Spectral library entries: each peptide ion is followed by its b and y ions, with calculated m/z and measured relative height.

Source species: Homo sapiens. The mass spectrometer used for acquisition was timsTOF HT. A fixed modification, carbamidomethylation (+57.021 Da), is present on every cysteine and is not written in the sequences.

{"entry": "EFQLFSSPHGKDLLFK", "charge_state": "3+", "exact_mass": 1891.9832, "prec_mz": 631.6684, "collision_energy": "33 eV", "peak_list": [[405.177,70,"b_3+"],[520.349,34,"y_4+"],[527.806,51,"y_9++"],[571.322,32,"y_10++"],[614.838,55,"y_11++"],[635.376,25,"y_5+"],[688.372,81,"y_12++"],[744.914,100,"y_13++"],[763.471,26,"y_6+"],[800.412,94,"b_14++"],[808.943,64,"y_14++"],[820.493,31,"y_7+"],[957.552,23,"y_8+"],[1054.604,21,"y_9+"],[1141.636,19,"y_10+"],[1375.737,16,"y_12+"]]}

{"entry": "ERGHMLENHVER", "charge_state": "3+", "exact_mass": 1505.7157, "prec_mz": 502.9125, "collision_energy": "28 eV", "peak_list": [[306.140,75,"b_5++"],[403.230,100,"y_3+"],[480.231,84,"b_4+"],[484.224,49,"b_8++"],[514.253,43,"y_8++"],[540.289,59,"y_4+"],[611.272,52,"b_5+"],[654.332,28,"y_5+"],[724.356,43,"b_6+"],[783.374,38,"y_6+"],[896.458,39,"y_7+"],[967.441,41,"b_8+"],[1104.500,43,"b_9+"]]}

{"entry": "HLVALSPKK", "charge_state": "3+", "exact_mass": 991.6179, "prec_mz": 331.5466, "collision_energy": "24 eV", "peak_list": [[251.150,68,"b_2+"],[275.208,100,"y_2+"],[350.219,22,"b_3+"],[372.261,99,"y_3+"],[421.256,34,"b_4+"],[459.293,73,"y_4+"],[643.414,44,"y_6+"]]}

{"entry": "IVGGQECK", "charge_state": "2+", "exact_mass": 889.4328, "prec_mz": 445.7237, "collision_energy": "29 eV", "peak_list": [[307.143,100,"y_2+"],[436.186,90,"y_3+"],[621.266,44,"y_5+"],[678.288,82,"y_6+"],[777.356,58,"y_7+"]]}

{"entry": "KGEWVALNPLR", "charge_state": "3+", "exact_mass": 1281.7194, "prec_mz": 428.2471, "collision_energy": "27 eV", "peak_list": [[288.203,69,"y_2+"],[315.166,81,"b_3+"],[385.256,99,"y_3+"],[499.299,70,"y_4+"],[501.246,52,"b_4+"],[600.314,66,"b_5+"],[612.383,42,"y_5+"],[671.351,100,"b_6+"],[683.420,27,"y_6+"],[782.488,47,"y_7+"],[784.435,82,"b_7+"]]}